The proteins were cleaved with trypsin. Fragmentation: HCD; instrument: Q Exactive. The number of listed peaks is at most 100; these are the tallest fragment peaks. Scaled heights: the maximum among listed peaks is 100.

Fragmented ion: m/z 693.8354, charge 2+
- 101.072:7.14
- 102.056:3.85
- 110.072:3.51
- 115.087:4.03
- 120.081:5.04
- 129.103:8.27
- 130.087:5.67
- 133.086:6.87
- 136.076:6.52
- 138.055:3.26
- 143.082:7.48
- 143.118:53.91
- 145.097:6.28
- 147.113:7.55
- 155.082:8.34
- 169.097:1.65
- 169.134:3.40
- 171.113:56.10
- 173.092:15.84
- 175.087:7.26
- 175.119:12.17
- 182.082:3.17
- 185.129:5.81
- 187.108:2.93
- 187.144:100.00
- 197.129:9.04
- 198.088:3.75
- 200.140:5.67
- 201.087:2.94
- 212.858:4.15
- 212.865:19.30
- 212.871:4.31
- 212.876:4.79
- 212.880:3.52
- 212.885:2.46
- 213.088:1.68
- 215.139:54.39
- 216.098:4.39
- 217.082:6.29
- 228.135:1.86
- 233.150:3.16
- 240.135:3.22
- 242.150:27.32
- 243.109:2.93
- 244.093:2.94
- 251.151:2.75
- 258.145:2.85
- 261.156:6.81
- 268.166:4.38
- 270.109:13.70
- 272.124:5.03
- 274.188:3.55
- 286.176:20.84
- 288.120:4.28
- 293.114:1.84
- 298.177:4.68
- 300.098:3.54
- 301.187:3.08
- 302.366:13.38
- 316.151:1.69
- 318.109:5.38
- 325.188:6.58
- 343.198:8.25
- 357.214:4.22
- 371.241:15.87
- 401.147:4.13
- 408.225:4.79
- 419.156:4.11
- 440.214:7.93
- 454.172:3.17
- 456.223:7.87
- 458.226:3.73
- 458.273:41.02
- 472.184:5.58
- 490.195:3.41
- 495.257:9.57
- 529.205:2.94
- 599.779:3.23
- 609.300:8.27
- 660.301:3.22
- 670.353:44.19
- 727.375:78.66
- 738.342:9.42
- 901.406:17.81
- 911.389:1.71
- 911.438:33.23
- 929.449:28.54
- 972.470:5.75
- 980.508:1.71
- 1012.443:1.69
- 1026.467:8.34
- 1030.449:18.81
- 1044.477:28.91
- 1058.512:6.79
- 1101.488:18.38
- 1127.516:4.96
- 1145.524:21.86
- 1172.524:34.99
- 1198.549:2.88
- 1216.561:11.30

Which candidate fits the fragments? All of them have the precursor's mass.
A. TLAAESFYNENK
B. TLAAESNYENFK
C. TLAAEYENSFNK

Pick C, TLAAEYENSFNK. Matching b and y ions: 9 for A, 9 for B and 13 for C.

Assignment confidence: 0.99
Identified fragments:
- 187.144: a2
- 215.139: b2
- 1172.524: y10
- 286.176: b3
- 1030.449: y8
- 1101.488: y9
- 901.406: y7
- 495.257: y4
- 738.342: y6
- 197.129: b2-H2O
- 129.103: y1-H2O
- 609.300: y5
- 147.113: y1
- 261.156: y2
- 136.076: Imm-Y
- 130.087: y1-NH3
- 120.081: Imm-F
- 272.124: internal AAE
- 408.225: y3
- 268.166: b3-H2O
- 357.214: b4
- 102.056: Imm-E
- 1012.443: y8-H2O